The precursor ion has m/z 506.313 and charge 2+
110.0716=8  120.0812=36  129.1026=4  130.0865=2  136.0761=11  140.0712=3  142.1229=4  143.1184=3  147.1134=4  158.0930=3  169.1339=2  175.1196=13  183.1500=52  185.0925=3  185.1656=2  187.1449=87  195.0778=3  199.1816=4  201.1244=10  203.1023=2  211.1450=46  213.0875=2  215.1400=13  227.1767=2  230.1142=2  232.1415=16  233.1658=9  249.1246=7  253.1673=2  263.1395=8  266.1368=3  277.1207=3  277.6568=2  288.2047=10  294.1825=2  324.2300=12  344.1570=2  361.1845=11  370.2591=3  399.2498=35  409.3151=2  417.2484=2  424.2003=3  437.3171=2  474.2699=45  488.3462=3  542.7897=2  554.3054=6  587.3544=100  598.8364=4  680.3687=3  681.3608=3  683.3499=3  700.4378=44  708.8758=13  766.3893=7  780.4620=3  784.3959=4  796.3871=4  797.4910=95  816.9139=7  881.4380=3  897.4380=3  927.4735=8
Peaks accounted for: y_1 175.1196; y_2 232.1415; y_3 361.1845; y_4 474.2699; y_5 587.3544; y_5++ 294.1825; y_6 700.4378; y_7 797.4910; y_7++ 399.2498; b_2 215.1400; y_1-NH3 158.0930; y_3-NH3 344.1570; y_7-NH3 780.4620; a_2 187.1449; IP-CO internal 183.1500; LI-CO internal 199.1816; IP internal 211.1450; LI internal 227.1767; IPL internal 324.2300; IPLI internal 437.3171
Proposed peptide: TIPLILEGR
Confidence: 99%
PTMs: none; Protein: ATP-dependent RNA helicase DDX54 (CG6994, Q8SY39); Taxon: Drosophila melanogaster; Measured neutral mass: 1010.611 Da; Residues whose order the peaks leave open: T1-I2

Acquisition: The material is from Drosophila melanogaster. The protein sample was treated with trypsin for digestion.